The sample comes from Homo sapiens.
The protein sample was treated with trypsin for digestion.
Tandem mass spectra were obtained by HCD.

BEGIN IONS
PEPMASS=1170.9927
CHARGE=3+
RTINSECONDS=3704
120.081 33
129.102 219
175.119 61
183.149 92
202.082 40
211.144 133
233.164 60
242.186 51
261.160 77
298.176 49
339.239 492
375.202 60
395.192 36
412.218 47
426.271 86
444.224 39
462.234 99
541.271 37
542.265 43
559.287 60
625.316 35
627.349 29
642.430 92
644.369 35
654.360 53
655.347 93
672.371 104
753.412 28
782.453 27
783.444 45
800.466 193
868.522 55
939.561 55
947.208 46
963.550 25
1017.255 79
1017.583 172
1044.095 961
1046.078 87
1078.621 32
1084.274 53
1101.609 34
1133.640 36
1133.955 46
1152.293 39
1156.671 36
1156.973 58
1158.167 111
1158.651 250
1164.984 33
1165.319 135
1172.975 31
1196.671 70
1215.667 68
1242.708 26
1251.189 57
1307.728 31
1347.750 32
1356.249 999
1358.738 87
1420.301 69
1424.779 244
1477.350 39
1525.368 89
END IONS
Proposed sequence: LFNSPLKPLADLDPVVVTFWYRAPELLLGAR
How sure: 0.99
Theoretical neutral mass: 3509.9439 Da
Precursor error: +3.5 ppm
Explained intensity: 77%
Cleavages seen: 16 of 30
Order not fixed by the main ion series: L1-F2, P14-R22, P24-E25, L26-A30
Explained peaks:
ion	m/z
Imm-F	120.081
y1	175.119
internal PL-CO	183.149
internal NS	202.082
internal PL	211.144
a2	233.164
internal LK	242.186
b2	261.160
internal SPL	298.176
internal PLK	339.239
b3	375.202
internal NSPL	412.218
internal SPLK	426.271
b4-H2O	444.224
b4	462.234
b5-H2O	541.271
b5-NH3	542.265
b5	559.287
internal PLADLD	625.316
y6	642.430
b6-H2O	654.360
b6-NH3	655.347
b6	672.371
b7-H2O	782.453
b7-NH3	783.444
b7	800.466
y8	868.522
y9	939.561
y18++	1044.095
y29+++	1084.274
y19++	1101.609
prec-H2O+++	1164.984
prec-NH3+++	1165.319
b11	1196.671
y21++	1215.667
y22++	1251.189
y23++	1307.728
y24++	1356.249
y25++	1420.301
b13	1424.779
y27++	1525.368